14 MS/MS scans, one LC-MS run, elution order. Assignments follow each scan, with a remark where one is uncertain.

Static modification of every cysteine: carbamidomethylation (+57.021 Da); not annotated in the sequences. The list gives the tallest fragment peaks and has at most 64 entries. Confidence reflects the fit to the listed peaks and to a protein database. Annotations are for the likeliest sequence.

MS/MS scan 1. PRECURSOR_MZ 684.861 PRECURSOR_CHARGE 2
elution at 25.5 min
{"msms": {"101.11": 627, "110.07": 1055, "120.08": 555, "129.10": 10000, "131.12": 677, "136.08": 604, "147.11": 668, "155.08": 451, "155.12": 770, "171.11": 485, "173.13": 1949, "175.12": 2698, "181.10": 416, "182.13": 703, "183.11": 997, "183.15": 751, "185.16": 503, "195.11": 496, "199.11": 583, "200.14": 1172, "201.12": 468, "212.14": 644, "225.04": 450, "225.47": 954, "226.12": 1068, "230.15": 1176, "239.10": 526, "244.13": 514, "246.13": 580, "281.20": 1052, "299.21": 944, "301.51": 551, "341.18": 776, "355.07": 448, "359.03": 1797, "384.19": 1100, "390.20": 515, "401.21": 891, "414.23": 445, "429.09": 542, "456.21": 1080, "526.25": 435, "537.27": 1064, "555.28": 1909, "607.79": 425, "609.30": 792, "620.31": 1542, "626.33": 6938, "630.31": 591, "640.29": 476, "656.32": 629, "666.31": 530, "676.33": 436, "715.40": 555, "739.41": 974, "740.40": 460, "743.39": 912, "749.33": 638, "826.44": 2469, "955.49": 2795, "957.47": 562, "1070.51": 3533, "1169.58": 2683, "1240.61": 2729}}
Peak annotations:
175.12  y_1 +R
401.21  y_3 +PE
626.33  y_5 +PQ
739.41  y_6 +I
826.44  y_7 +S
955.49  y_8 +E
1070.51  y_9 +D
1169.58  y_10 +V
1240.61  y_11 +A
200.14  b_2 +KA
299.21  b_3 +V
414.23  b_4 +D
630.31  b_6 +ES
743.39  b_7 +I
384.19  y_3-NH3
609.30  y_5-NH3
182.13  b_2-H2O
183.11  b_2-NH3
281.20  b_3-H2O
526.25  b_5-NH3
101.11  a_1
715.40  a_7
171.11  int AV
173.13  int SI-CO
201.12  int SI
226.12  int PQ
Match: KAVDESIPQPER (confidence 99%)
Mods: none

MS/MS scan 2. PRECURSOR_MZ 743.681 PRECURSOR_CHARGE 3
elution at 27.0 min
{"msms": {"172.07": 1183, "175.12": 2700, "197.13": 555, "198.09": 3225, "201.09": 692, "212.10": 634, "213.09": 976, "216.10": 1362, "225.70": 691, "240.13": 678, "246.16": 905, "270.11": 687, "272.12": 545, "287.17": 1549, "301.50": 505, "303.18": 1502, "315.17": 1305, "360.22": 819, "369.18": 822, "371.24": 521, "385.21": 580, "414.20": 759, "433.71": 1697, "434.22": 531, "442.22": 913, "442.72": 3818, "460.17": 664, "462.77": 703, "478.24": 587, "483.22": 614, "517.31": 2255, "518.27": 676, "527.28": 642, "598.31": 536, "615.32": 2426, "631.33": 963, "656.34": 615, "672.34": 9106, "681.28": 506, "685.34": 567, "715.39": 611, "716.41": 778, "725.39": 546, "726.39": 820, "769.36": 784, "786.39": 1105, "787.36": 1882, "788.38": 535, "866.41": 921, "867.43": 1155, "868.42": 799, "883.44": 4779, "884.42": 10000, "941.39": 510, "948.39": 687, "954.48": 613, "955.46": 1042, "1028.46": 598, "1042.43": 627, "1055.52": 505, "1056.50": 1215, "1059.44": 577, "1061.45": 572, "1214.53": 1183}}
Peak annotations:
175.12  y_1 +R
787.36  y_7
884.42  y_8 +P
442.72  y_8^2
955.46  y_9 +A
478.24  y_9^2
1056.50  y_10 +T
216.10  b_3 +GSA
315.17  b_4 +V
1059.44  b_12
769.36  y_7-H2O
866.41  y_8-H2O
433.71  y_8-H2O^2
198.09  b_3-H2O
287.17  a_4
Match: GSAVNQDGASN[+0.9840]GLTAPNGPSQER selected as M+1 (confidence 75%); or GSAVN[+0.9840]QDGASNGLTAPNGPSQER selected as M+1 (confidence 10%)

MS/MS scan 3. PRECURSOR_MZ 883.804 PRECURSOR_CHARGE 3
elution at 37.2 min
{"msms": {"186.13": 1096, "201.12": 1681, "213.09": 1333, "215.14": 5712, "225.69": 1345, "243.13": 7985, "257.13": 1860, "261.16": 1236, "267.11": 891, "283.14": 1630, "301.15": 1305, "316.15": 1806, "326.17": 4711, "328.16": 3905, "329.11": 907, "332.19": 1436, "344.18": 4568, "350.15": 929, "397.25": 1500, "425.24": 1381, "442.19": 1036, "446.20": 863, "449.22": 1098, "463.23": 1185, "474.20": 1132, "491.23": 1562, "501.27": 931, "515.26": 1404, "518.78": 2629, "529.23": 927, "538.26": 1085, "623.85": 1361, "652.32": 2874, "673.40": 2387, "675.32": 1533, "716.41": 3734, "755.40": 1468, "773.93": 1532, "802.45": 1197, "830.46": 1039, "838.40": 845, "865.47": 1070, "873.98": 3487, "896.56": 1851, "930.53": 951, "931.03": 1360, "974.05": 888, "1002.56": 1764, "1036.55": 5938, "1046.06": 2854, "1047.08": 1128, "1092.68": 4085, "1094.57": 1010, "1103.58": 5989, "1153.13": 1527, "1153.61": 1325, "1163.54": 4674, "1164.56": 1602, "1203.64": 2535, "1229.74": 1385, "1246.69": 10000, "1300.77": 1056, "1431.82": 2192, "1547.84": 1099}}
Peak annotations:
673.40  y_6
802.45  y_7 +E
1036.55  y_9 +PH
518.78  y_9^2
1246.69  y_11 +PL
623.85  y_11^2
1431.82  y_13 +GK
716.41  y_13^2
773.93  y_14^2 +D
830.46  y_15^2 +I
873.98  y_16^2 +S
930.53  y_17^2 +I
974.05  y_18^2 +S
1002.56  y_19^2 +G
1046.06  y_20^2 +S
1103.58  y_21^2 +D
1153.13  y_22^2 +V
1203.64  y_23^2 +T
243.13  b_2 +LE
344.18  b_3 +T
865.47  y_16-NH3^2
1094.57  y_21-H2O^2
326.17  b_3-H2O
425.24  b_4-H2O
215.14  a_2
186.13  int GK
201.12  int TV
267.11  int HE
301.15  int DGK
316.15  int TVD
931.03  y_17^2 M+1
Match: LETVDSGSISIDGKPLPHEGKELAR selected as M+1 (confidence 99%)
Mods: none

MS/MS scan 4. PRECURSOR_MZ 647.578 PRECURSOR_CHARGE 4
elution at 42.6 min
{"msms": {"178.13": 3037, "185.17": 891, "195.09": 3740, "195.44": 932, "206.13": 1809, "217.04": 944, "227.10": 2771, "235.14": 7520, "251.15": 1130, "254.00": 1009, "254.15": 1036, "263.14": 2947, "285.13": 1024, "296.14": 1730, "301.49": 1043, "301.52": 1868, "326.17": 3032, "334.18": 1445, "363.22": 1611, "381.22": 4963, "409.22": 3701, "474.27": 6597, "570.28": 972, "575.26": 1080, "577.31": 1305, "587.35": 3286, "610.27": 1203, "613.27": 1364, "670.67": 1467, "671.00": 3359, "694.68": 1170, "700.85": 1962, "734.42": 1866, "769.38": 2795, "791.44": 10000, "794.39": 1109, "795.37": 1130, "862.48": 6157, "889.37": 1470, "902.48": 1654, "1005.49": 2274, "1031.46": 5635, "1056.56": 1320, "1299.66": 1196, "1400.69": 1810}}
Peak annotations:
474.27  y_4
587.35  y_5 +L
734.42  y_6 +F
791.44  y_7 +G
862.48  y_8 +A
1056.56  y_10 +GH
1299.66  y_12 +NE
1400.69  y_13 +T
700.85  y_13^2
769.38  y_14^2 +H
1005.49  y_18^2
670.67  y_18^3
409.22  b_4
577.31  b_6 +PA
902.48  b_9 +PEV
794.39  b_15^2
254.15  b_3-H2O
381.22  a_4
195.09  int GH
227.10  int PE
285.13  int FH
296.14  int TGH
326.17  int PEV
671.00  y_18^3 M+1
Match: LTGHPAPEVFHTNEGHAGFLGLER selected as M+1 (confidence 99%)
Mods: none

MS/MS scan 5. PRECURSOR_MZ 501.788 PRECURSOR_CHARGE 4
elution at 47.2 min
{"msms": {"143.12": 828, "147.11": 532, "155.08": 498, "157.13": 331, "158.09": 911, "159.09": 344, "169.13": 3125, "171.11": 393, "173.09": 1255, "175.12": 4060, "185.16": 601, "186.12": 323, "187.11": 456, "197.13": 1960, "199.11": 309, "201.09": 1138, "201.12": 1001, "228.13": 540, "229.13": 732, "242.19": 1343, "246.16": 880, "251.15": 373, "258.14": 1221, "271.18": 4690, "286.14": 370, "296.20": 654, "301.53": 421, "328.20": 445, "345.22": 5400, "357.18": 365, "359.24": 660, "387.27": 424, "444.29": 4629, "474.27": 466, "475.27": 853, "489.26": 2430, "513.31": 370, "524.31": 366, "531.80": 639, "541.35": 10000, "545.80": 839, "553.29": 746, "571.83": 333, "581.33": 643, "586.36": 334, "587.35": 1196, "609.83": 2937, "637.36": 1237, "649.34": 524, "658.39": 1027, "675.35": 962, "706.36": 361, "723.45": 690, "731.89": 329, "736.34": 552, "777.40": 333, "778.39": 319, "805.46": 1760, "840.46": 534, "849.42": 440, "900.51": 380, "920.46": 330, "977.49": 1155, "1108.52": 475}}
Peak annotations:
175.12  y_1 +R
246.16  y_2 +A
345.22  y_3 +V
444.29  y_4 +V
541.35  y_5 +P
271.18  y_5^2
242.19  b_2 +LK
513.31  b_5 +AEA
840.46  b_10
489.26  b_11^2 +H
545.80  b_12^2 +L
581.33  b_13^2 +A
609.83  b_14^2 +G
675.35  b_15^2 +M
731.89  b_16^2 +L
158.09  y_1-NH3
229.13  y_2-NH3
328.20  y_3-NH3
296.20  b_3-NH3
143.12  int VA-CO
169.13  int PV-CO
171.11  int VA
173.09  int AE-CO
197.13  int PV
201.09  int AE
251.15  int HL
Match: LKAEAGGGGVHLAGMLPVVAR selected as M+1 (confidence 99%)
Mods: none

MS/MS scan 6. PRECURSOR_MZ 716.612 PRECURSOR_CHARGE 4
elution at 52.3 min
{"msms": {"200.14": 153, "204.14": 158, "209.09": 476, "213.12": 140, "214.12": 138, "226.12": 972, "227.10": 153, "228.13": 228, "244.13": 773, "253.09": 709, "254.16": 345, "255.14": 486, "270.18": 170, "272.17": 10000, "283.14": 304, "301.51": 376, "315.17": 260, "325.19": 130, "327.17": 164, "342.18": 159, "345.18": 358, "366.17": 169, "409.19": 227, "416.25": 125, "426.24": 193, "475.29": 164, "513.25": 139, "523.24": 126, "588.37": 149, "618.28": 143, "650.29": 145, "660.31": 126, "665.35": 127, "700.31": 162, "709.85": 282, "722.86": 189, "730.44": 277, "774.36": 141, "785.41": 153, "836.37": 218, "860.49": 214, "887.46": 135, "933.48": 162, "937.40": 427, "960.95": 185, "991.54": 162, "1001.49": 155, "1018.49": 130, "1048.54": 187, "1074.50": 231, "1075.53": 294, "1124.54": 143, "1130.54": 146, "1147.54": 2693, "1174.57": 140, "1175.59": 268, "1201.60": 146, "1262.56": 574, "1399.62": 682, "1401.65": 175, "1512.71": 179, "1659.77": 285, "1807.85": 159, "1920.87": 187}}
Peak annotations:
272.17  y_2 +PR
709.85  y_12^2
244.13  b_2 +DK
345.18  b_3 +T
785.41  b_7
665.35  b_11^2
722.86  b_12^2 +D
254.16  y_2-H2O
255.14  y_2-NH3
1401.65  y_12-NH3
1201.60  y_20-NH3^2
226.12  b_2-H2O
227.10  b_2-NH3
327.17  b_3-H2O
426.24  b_4-H2O
1175.59  b_10-NH3
200.14  int NI-CO
214.12  int VN
228.13  int NI
253.09  int HD
315.17  int TVN
342.18  int NIN
366.17  int IHD
409.19  int NFF
Match: DKTVNINFFIHDPITGEQYSRDPR selected as M+1 (confidence 90%)
Mods: none

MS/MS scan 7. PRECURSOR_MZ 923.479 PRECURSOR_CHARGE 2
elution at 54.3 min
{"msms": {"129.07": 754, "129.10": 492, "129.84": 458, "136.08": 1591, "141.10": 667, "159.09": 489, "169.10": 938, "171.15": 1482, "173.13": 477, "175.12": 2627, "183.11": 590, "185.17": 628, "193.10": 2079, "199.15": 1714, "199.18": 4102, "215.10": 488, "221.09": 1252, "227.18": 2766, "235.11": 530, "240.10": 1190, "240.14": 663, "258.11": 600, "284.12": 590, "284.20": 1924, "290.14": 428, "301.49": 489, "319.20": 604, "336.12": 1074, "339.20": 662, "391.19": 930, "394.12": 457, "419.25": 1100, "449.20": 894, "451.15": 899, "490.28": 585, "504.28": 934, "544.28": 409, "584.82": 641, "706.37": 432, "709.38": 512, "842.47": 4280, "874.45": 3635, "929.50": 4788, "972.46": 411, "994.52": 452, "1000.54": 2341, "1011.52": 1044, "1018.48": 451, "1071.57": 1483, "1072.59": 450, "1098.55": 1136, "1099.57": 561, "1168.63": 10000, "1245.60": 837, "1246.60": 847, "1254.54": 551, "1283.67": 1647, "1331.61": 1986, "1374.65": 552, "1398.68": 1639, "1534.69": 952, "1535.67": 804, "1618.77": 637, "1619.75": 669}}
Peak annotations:
175.12  y_1 +R
290.14  y_2 +D
391.19  y_3 +T
504.28  y_4 +L
842.47  y_7 +PLQ
929.50  y_8 +S
1000.54  y_9 +A
1071.57  y_10 +A
1168.63  y_11 +P
584.82  y_11^2
1283.67  y_12 +D
1398.68  y_13 +D
1618.77  y_15 +GY
227.18  b_2 +LL
284.20  b_3 +G
544.28  b_5-H2O
199.18  a_2
141.10  int PA-CO
169.10  int PA
193.10  int GY-CO
221.09  int GY
240.14  int PAA
284.12  int DPA
336.12  int GYD
339.20  int PLQ
394.12  int YDD
449.20  int LGYD
451.15  int GYDD
136.08  imm. Y
Match: LLGYDDPAASPLQLTDR selected as M+1 (confidence 99%)
Mods: none

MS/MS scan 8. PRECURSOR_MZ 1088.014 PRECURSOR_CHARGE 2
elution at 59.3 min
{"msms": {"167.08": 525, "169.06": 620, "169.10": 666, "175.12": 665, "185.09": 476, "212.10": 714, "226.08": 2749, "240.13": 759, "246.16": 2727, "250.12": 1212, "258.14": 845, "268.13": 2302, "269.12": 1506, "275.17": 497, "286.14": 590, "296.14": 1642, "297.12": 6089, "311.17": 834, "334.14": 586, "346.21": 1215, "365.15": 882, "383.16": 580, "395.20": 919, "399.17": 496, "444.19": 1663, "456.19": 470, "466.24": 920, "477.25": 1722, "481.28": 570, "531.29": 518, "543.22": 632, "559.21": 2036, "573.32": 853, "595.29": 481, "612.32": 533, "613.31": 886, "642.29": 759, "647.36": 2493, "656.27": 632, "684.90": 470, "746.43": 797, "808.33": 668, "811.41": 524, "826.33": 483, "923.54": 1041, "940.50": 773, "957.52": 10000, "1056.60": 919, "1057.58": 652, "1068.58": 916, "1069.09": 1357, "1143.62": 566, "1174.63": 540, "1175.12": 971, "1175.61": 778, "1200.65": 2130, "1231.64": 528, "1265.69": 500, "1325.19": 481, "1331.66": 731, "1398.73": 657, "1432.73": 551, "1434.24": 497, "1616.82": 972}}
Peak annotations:
275.17  y_2 +QK
346.21  y_3 +A
477.25  y_4 +M
647.36  y_6 +GL
746.43  y_7 +V
957.52  y_9 +PN
1056.60  y_10 +V
1143.62  y_11 +S
1200.65  y_12 +G
1432.73  y_14 +TM
1616.82  y_16 +PS
169.06  b_2 +AN[-17.0265]
226.08  b_3 +G
297.12  b_4 +A
444.19  b_5 +F
559.21  b_6 +D
656.27  b_7 +P
258.14  y_2-NH3
940.50  y_9-NH3
826.33  b_9-H2O
269.12  a_4
167.08  int PS-H2O
185.09  int PS
212.10  int PN
268.13  int PST-H2O
286.14  int PST
311.17  int VPN
334.14  int AFD
481.28  int PNVGL
612.32  int PNVGLM
Match: AN[-17.0265]GAFDPSTMGSVPNVGLMAQK (confidence 75%)

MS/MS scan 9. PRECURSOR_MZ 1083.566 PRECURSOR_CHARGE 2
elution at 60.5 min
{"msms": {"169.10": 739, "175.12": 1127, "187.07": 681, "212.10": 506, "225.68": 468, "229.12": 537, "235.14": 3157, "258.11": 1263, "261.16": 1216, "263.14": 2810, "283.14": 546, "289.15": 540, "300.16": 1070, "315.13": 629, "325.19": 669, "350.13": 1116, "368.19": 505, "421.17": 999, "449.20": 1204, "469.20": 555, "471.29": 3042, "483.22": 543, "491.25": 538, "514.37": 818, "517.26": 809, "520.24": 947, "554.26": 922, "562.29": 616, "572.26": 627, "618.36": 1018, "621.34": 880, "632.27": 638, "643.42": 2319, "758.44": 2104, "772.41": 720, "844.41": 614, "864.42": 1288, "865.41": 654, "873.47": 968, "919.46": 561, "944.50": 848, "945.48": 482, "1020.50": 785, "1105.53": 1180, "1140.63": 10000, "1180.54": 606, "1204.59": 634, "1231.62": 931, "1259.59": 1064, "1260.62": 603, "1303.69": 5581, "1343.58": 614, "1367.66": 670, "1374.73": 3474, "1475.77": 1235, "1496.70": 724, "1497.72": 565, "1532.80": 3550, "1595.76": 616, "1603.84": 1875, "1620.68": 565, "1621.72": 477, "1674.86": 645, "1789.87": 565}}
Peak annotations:
175.12  y_1 +R
514.37  y_4 +LLL
643.42  y_5 +E
758.44  y_6 +D
873.47  y_7 +D
944.50  y_8 +A
1140.63  y_10 +PV
1303.69  y_11 +Y
1374.73  y_12 +A
1475.77  y_13 +T
1532.80  y_14 +G
1603.84  y_15 +A
1674.86  y_16 +A
263.14  b_2 +YV
491.25  b_4 +ID
562.29  b_5 +A
844.41  b_9-H2O
235.14  a_2
187.07  int DA
229.12  int ID
258.11  int DAA
300.16  int IDA
315.13  int DAAG
Match: YVIDAAGTAYPVADDELLLR selected as M+1 (confidence 99%)
Mods: none

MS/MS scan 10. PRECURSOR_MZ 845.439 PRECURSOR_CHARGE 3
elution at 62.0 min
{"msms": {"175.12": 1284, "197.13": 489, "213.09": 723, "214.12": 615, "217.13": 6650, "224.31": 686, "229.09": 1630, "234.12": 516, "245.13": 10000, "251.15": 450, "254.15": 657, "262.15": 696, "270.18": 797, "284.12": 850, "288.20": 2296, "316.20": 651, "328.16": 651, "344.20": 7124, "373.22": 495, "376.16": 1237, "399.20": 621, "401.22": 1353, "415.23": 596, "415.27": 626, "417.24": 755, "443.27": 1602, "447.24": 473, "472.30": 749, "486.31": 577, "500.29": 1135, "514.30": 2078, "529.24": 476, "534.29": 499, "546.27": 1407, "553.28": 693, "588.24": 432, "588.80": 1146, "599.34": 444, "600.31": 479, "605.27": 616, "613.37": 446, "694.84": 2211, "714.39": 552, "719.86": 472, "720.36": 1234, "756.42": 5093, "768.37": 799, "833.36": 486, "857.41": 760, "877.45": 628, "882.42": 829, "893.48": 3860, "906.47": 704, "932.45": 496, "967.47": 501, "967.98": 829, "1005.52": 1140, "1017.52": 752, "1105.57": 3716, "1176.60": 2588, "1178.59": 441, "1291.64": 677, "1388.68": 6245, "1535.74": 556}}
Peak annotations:
175.12  y_1 +R
288.20  y_2 +L
417.24  y_3 +E
756.42  y_6 +PLE
893.48  y_7 +H
447.24  y_7^2
1105.57  y_9 +PD
553.28  y_9^2
1176.60  y_10 +A
588.80  y_10^2
1291.64  y_11 +D
1388.68  y_12 +P
694.84  y_12^2
1535.74  y_13 +F
768.37  y_13^2
882.42  y_15^2 +NN
967.47  y_17^2 +AV
254.15  b_3 +GVP
401.22  b_4 +F
500.29  b_5 +V
373.22  a_4
197.13  int VP
213.09  int PD
214.12  int VN
217.13  int PF-CO
229.09  int NN
245.13  int PF
270.18  int VVA
284.12  int PDA
328.16  int VNN
344.20  int VPF
376.16  int NNF
399.20  int AVNN
443.27  int VPFV
514.30  int PFVVA
613.37  int PFVVAV
967.98  y_17^2 M+1
Match: GVPFVVAVNNFPDAPDHPLEELR selected as M+2 (confidence 98%)
Mods: none

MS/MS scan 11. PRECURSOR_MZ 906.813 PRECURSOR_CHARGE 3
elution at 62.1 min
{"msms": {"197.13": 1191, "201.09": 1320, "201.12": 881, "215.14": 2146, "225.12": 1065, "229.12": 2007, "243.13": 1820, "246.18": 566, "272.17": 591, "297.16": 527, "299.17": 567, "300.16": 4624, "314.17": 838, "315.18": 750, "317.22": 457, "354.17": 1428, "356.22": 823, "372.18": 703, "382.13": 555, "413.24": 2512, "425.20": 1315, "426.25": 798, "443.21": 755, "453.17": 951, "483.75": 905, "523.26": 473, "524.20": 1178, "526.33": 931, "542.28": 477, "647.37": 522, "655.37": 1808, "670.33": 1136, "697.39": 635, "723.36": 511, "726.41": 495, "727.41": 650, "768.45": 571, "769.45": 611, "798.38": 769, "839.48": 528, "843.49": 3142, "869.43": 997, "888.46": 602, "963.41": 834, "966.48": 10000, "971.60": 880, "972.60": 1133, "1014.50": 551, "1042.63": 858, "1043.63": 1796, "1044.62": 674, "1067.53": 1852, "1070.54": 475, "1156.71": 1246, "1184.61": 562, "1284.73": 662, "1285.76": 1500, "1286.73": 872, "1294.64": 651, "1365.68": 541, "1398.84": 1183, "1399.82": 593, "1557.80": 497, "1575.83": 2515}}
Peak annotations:
523.26  y_4
798.38  y_6 +QF
869.43  y_7 +A
966.48  y_8 +P
483.75  y_8^2
1067.53  y_9 +T
1294.64  y_11 +NL
1365.68  y_12 +A
1575.83  y_14 +PI
243.13  b_2 +EL
372.18  b_3 +E
443.21  b_4 +A
670.33  b_6 +LN
1014.50  b_9 +ASW
1557.80  y_14-H2O
225.12  b_2-H2O
354.17  b_3-H2O
425.20  b_4-H2O
723.36  b_7-H2O
215.14  a_2
201.09  int EA
297.16  int PAQ
299.17  int ALN
314.17  int LEA
315.18  int WK
Match: ELEALNASWKPIANLTPAQFNAYR selected as M+1 (confidence 99%)
Mods: none

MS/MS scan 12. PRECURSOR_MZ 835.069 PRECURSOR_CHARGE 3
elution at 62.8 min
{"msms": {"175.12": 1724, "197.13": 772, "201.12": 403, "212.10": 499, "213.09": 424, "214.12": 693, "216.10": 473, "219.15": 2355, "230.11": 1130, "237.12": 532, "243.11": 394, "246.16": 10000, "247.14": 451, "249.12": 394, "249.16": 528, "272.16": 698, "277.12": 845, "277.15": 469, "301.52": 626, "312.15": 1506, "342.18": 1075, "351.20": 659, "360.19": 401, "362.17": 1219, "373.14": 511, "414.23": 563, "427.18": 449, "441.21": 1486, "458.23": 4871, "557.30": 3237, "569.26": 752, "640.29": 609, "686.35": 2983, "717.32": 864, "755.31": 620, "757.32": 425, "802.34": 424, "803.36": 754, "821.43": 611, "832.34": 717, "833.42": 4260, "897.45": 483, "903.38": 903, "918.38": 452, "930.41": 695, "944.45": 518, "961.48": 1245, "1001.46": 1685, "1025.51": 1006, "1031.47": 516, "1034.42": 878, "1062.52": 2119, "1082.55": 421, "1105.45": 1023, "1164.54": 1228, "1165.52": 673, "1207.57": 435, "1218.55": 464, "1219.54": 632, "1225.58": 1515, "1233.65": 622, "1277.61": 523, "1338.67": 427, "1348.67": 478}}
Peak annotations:
175.12  y_1 +R
246.16  y_2 +A
458.23  y_4 +PD
557.30  y_5 +V
686.35  y_6 +E
833.42  y_7 +F
961.48  y_8 +Q
1062.52  y_9 +T
1225.58  y_10 +Y
1338.67  y_11 +L
247.14  b_2 +FV
362.17  b_3 +D
930.41  b_8
1001.46  b_9 +A
1164.54  b_10 +Y
1277.61  b_11 +L
944.45  y_8-NH3
1207.57  y_10-H2O
441.21  b_4-H2O
219.15  a_2
197.13  int PV
212.10  int TQ-H2O
213.09  int DP
230.11  int TQ
249.12  int FE-CO
249.16  int YL-CO
277.12  int FE
277.15  int YL
312.15  int VDP
373.14  int DEQ
427.18  int DPVD
569.26  int PVDEQ
640.29  int PVDEQA
Match: FVDPVDEQAYLYTQFEVPDAR selected as M+1 (confidence 99%)
Mods: none

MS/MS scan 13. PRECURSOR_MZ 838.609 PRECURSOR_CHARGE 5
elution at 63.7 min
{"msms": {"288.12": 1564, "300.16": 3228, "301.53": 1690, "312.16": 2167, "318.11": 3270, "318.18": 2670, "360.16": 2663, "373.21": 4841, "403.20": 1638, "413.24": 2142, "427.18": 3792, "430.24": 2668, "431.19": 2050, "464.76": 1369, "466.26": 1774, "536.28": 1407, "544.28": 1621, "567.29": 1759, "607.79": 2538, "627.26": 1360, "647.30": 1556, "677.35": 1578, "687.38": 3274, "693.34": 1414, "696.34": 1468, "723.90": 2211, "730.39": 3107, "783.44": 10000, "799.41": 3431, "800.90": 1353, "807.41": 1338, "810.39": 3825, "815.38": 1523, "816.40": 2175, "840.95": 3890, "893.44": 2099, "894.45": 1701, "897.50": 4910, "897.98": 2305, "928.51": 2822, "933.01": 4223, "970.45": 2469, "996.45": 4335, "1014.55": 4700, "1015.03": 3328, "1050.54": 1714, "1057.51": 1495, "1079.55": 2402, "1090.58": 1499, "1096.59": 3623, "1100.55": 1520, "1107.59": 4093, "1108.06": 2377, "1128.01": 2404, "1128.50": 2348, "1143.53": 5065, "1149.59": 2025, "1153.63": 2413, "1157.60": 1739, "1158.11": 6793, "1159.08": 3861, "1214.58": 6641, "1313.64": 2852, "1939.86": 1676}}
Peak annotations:
373.21  y_3 +TPR
430.24  y_4 +G
567.29  y_5 +H
696.34  y_6 +E
810.39  y_7 +N
996.45  y_8 +W
1143.53  y_9 +F
1214.58  y_10 +A
607.79  y_10^2
1313.64  y_11 +V
1939.86  y_17
970.45  y_17^2
647.30  y_17^3
1128.01  y_20^2 +PSM
360.16  b_3 +LMD
431.19  b_4 +A
544.28  b_5 +L
816.40  b_16^2
677.35  b_20^3
807.41  b_16-H2O^2
403.20  a_4
300.16  int DAL
312.16  int PDV
318.11  int MDA
318.18  int VAF
427.18  int PDVD
627.26  int PDVDEA
Match: LMDALPSGSHLALSHTITSPSMPDVDEAVAFWNEHGTPR selected as M+2 (confidence 90%)
Mods: none

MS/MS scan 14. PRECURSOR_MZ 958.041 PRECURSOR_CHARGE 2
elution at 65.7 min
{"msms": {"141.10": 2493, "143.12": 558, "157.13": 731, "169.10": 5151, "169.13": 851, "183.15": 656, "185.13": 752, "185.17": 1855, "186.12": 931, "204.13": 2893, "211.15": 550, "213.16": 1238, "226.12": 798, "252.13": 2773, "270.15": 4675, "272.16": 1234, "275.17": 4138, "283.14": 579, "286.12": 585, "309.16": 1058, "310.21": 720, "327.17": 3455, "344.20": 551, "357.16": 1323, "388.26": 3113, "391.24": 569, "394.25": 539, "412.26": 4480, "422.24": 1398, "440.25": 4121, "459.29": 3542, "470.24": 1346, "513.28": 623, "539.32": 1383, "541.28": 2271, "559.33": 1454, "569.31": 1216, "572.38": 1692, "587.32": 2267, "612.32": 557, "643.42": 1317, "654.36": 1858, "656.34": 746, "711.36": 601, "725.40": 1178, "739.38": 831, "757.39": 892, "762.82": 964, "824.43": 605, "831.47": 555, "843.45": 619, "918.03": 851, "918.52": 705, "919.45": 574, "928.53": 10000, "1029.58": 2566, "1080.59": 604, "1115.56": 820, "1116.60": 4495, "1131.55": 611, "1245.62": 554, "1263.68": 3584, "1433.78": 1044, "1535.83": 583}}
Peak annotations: no ion series assigned
Match: unknown

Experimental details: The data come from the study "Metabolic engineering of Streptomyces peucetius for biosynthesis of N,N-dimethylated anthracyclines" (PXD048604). Sample from Streptomyces peucetius subsp. caesius. Digest: trypsin. The measurements used Q Exactive HF as the mass spectrometer and HCD for fragmentation.